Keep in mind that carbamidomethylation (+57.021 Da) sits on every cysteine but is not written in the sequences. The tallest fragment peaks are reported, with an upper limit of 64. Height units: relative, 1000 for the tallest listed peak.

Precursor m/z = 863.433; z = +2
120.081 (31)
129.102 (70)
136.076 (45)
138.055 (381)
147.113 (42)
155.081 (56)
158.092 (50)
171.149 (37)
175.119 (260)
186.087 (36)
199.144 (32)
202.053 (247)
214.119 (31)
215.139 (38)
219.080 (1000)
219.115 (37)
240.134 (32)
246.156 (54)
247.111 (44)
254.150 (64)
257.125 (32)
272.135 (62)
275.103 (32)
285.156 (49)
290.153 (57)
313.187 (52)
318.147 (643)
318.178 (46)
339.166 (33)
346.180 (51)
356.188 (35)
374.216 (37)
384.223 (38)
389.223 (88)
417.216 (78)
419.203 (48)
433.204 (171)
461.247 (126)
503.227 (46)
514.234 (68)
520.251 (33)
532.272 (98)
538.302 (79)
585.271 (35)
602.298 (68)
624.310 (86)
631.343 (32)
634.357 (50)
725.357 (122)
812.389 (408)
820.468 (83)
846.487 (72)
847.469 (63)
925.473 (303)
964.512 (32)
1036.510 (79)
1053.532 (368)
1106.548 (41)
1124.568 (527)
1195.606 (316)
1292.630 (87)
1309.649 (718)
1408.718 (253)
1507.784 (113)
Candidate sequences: {"AM[Oxidation]VVNAAQLSTYSQAR": "high, 99%"}
Elemental formula: C72H120N22O25S
Theoretical neutral mass: 1724.8516 Da
Matched intensity: 79%
Bonds covered: 14 of 15
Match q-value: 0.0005
Observed mass: 1724.851 Da
Peak labels: 136.076 Y immonium; 155.081 b2-CH4SO; 158.092 y1-NH3; 171.149 internal VV-CO; 175.119 y1; 186.087 internal NA; 199.144 internal VV; 214.119 internal VN; 219.080 b2; 219.115 internal M[Oxidation]V-CO; 246.156 y2; 247.111 internal M[Oxidation]V; 254.150 b3-CH4SO; 257.125 internal NAA; 285.156 internal VNA; 290.153 a3; 313.187 internal VVN; 318.147 b3; 346.180 internal M[Oxidation]VV; 374.216 y3; 384.223 internal VVNA; 389.223 a4; 417.216 b4; 461.247 y4; 514.234 b5-NH3; 538.302 b6-CH4SO; 585.271 b6-NH3; 602.298 b6; 624.310 y5; 725.357 y6; 812.389 y7; 925.473 y8; 1036.510 y9-NH3; 1053.532 y9; 1106.548 y10-H2O; 1124.568 y10; 1195.606 y11; 1292.630 y12-NH3; 1309.649 y12; 1408.718 y13; 1507.784 y14

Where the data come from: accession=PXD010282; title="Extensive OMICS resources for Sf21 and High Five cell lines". The study covers Spodoptera frugiperda and Trichoplusia ni. The digesting enzyme was trypsin. Fragment peaks have been charge-reduced to 1+ wherever their charge could be determined.